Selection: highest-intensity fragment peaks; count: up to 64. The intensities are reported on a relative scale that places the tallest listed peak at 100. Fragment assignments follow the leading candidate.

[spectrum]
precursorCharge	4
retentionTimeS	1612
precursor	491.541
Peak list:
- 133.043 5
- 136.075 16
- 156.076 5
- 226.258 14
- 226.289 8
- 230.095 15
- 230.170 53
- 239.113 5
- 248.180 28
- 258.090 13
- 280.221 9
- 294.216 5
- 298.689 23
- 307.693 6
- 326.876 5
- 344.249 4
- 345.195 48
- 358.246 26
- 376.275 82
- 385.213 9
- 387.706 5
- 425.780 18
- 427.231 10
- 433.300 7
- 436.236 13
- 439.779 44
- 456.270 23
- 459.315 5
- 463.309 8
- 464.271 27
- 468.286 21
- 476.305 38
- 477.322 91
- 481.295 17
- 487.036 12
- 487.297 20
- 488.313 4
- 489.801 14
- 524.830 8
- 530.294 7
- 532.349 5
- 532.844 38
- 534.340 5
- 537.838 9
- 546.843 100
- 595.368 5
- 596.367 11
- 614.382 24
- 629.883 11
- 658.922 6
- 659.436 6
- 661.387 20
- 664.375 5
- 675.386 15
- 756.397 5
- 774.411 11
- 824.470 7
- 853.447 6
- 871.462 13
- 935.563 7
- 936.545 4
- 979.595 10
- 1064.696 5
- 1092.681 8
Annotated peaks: 376.275 is y1 +K[TMT6plex], 477.322 is y2 +T, 614.382 is y3 +H, 307.693 is y3²⁺, 774.411 is y4 +C[Carbamidomethyl], 387.706 is y4²⁺, 871.462 is y5 +P, 436.236 is y5²⁺, 294.216 is b1²⁺ +[TMT6plex]-K[TMT6plex], 358.246 is b2²⁺ +Q, 439.779 is b3²⁺ +Y, 979.595 is b4 +T, 1092.681 is b5 +I, 546.843 is b5²⁺, 595.368 is b6²⁺ +P, 675.386 is b7²⁺ +C[Carbamidomethyl], 459.315 is y2-H2O, 596.367 is y3-H2O, 298.689 is y3-H2O²⁺, 756.397 is y4-H2O, 853.447 is y5-H2O, 427.231 is y5-H2O²⁺, 481.295 is b4-H2O²⁺, 537.838 is b5-H2O²⁺, 487.036 is precursor-H2O⁴⁺, 230.095 is int PC[Carbamidomethyl]-CO, 239.113 is int HT, 258.090 is int PC[Carbamidomethyl], 133.043 is immonium C(cam), 136.075 is immonium Y, 230.170 is whole tag
Best match: [TMT6plex]-K[TMT6plex]QYTIPC[Carbamidomethyl]HTK[TMT6plex]
ID confidence: 99%
Modifications: a TMT 6/10/11-plex tag on the N-terminus, a TMT 6/10/11-plex tag on K1, carbamidomethylation on C7 and a TMT 6/10/11-plex tag on K10
Elemental formula: C80[13C]12H150N19[15N]3O22S
Calculated mass: 1962.1329 Da
Explained intensity: 60%
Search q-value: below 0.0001
Source protein: Chromodomain-helicase-DNA-binding protein 1 (CHD1, O14646)
Taxon: Homo sapiens
Neutral mass: 1962.135 Da
Order not fixed by the main ion series: none

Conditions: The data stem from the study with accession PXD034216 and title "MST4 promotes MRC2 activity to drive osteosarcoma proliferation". The sample was prepared from Homo sapiens. Recorded for this sample: strain: SaOS-2; material: osteosarcoma cells; tmt mix: MST4 overexpression and empty vector control, three replicates each. Enzyme used for proteolysis: trypsin. Acquisition details: instrument Orbitrap Fusion, fragmentation HCD.